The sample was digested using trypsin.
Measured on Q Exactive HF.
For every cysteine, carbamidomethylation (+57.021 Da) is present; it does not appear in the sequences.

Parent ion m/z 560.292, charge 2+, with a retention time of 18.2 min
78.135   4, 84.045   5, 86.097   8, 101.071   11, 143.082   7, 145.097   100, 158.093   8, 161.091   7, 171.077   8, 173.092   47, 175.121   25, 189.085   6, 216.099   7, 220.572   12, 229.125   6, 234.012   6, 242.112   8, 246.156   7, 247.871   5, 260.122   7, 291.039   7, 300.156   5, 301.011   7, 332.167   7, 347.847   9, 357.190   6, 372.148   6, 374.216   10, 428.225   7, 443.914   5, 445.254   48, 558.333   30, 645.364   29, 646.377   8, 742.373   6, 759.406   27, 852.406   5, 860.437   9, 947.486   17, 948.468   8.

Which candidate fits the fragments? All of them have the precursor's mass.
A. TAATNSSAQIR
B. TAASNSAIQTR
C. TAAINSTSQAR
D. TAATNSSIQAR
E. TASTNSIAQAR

E, that is, TASTNSIAQAR. How many b and y ions match? 3 for A, 3 for B, 5 for C, 5 for D and 10 for E.

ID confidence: secure
Peak identities: Q-NH3 immonium (84.045), L/I immonium (86.097), Q immonium (101.071), a_2 (145.097), y_1-NH3 (158.093), ST-CO internal (161.091), ST-H2O internal (171.077), b_2 (173.092), y_1 (175.121), ST internal (189.085), TN internal (216.099), b_3-H2O (242.112), y_2 (246.156), b_3 (260.122), y_3-NH3 (357.190), y_3 (374.216), y_4-NH3 (428.225), y_4 (445.254), y_5 (558.333), y_6 (645.364), y_7-NH3 (742.373), y_7 (759.406), y_9 (947.486)